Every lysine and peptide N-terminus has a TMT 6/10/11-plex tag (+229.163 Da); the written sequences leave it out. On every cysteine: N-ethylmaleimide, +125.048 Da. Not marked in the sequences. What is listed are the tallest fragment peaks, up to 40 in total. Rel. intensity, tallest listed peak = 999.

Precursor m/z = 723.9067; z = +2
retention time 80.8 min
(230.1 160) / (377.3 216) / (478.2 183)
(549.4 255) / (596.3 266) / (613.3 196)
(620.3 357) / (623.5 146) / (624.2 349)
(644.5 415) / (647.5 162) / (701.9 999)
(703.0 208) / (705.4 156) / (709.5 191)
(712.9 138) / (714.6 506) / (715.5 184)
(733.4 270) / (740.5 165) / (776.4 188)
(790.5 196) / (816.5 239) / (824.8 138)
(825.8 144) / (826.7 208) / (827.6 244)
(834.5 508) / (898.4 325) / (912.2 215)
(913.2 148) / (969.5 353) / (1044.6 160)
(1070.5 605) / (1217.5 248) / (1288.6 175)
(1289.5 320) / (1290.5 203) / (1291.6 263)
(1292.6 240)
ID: FTAALTPLCR, secure, 99%
Mods: only the fixed ones
Chemical formula: C63[13C]4H108N15[15N]O17S
Calculated monoisotopic mass: 1445.7904 Da
Error: +5.9 ppm
Share of listed intensity explained: 44%
Cleavages seen: 7 of 9
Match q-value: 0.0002
Protein match: Maestro heat-like repeat-containing protein family member 1 (Mroh1, E0CZ22)
Protein's organism: Mus musculus
Neutral mass: 1445.799 Da
Residues whose order the peaks leave open: P7-L8, C9-R10
Ions assigned: 377.3 = b1 | 478.2 = b2 | 549.4 = b3 | 596.3 = y4-17 | 613.3 = y4 | 620.3 = b4 | 714.6 = parent-18^2 | 733.4 = b5 | 816.5 = b6-18 | 827.6 = y6 | 834.5 = b6 | 898.4 = y7 | 969.5 = y8 | 1044.6 = b8 | 1070.5 = y9

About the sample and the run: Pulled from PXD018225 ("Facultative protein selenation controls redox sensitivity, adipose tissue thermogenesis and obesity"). Species sampled: Mus musculus. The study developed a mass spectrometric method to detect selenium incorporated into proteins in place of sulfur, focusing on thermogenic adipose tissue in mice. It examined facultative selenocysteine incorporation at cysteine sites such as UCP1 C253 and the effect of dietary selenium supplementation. The digesting enzyme was trypsin. Run on LTQ Orbitrap Velos, fragmented with CID. Low-resolution MS/MS; allow 0.5 m/z on fragment masses.